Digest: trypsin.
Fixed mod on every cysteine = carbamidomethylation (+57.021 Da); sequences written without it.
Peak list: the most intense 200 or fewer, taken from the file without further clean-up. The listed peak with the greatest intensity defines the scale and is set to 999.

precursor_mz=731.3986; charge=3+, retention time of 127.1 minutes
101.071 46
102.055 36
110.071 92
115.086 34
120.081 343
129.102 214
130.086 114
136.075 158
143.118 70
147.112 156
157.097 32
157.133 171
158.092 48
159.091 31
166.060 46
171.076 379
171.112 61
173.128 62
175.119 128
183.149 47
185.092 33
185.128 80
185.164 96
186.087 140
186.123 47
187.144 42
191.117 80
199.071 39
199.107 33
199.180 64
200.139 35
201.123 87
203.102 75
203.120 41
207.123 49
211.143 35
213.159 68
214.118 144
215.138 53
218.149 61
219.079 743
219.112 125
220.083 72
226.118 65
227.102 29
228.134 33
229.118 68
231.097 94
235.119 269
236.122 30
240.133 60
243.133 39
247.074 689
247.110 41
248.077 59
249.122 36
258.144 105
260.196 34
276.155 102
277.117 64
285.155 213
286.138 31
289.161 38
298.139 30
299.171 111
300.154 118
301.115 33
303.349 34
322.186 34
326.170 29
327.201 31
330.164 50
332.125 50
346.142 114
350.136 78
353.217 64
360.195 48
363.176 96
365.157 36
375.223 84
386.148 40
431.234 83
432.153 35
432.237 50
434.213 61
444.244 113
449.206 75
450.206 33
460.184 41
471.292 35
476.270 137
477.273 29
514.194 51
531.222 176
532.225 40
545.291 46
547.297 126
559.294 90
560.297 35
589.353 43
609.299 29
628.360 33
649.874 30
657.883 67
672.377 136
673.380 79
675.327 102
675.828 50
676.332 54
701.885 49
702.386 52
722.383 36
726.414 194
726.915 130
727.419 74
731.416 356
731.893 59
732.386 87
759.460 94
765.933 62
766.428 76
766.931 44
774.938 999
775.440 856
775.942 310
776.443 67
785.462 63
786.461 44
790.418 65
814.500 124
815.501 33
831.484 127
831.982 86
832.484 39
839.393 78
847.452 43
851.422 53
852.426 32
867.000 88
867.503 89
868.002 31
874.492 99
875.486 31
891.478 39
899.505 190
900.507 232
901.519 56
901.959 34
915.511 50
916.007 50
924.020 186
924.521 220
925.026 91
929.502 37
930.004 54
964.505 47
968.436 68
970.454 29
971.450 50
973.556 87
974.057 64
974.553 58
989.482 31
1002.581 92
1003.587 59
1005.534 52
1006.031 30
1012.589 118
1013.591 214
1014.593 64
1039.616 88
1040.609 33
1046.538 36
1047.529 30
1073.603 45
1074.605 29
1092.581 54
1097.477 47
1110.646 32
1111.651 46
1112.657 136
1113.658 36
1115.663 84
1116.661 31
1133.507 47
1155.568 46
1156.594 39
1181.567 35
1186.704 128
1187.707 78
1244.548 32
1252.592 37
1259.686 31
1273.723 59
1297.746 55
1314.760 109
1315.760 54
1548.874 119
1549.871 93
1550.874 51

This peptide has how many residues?
The peptide is 20 residues long.

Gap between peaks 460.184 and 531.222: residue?
Subtraction gives 71.038, which matches the residue mass of alanine (A) (71.037).

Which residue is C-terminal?
K, lysine.

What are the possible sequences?
DMVNAIPHQAIKDGLLTVEK
Confidence: very high
Next best: none

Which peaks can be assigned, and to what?
774.938: y(14)^2
775.440: y(14)^2 13C
219.079: a(2)
247.074: b(2)
775.942: y(14)^2 13C2
235.119: internal-PH
924.521: y(17)^2 13C
129.102: y(1)-H2O
285.155: internal-VNA
726.414: y(13)^2
924.020: y(17)^2
531.222: b(5)
157.133: internal-AI-CO
147.112: y(1)
214.118: internal-VN
186.087: internal-NA
476.270: y(4)
726.915: y(13)^2 13C
1186.704: y(11)
831.484: y(15)^2
547.297: internal-PHQAI
1548.874: y(14)
346.142: b(3)
130.086: y(1)-NH3
299.171: internal-NAI
1314.760: y(12)
258.144: y(2)-H2O
276.155: y(2)
874.492: y(8)
363.176: internal-PHQ
759.460: y(7)
1549.871: y(14) 13C
110.071: immonium H
1002.581: y(9)
925.026: y(17)^2 13C2
867.503: y(16)^2 13C
867.000: y(16)^2
201.123: internal-TV
973.556: y(18)^2
831.982: y(15)^2 13C
1115.663: y(10)
375.223: y(3)
185.128: internal-AI
1187.707: y(11) 13C
766.428: y(14)-NH3^2
727.419: y(13)^2 13C2
220.083: a(2) 13C
143.118: internal-GL-CO
229.118: internal-VE
776.443: y(14)^2 13C3
657.883: y(12)^2
974.057: y(18)^2 13C
765.933: y(14)-H2O^2
173.128: internal-TV-CO
434.213: internal-PHQA
171.112: internal-GL
1003.587: y(9) 13C
248.077: b(2) 13C
974.553: y(18)^2 13C2
1315.760: y(12) 13C
215.138: internal-LT
514.194: b(5)-NH3
1550.874: y(14) 13C2
330.164: internal-TVE
915.511: y(17)-NH3^2
916.007: y(17)-NH3^2 13C
207.123: internal-PH-CO
158.092: internal-NA-CO
186.123: internal-VN-CO
183.149: internal-IP-CO
101.071: immonium Q
766.931: y(14)-NH3^2 13C
589.353: y(5)
187.144: internal-LT-CO
460.184: b(4)
532.225: b(5) 13C
832.484: y(15)^2 13C2
102.055: immonium E
211.143: internal-IP
286.138: internal-DGL
868.002: y(16)^2 13C2
1116.661: y(10) 13C
236.122: internal-PH 13C
477.273: y(4) 13C

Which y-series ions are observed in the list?
y1, y2, y3, y4, y5, y7, y8, y9, y10, y11, y12, y13, y14, y15, y16, y17 and y18.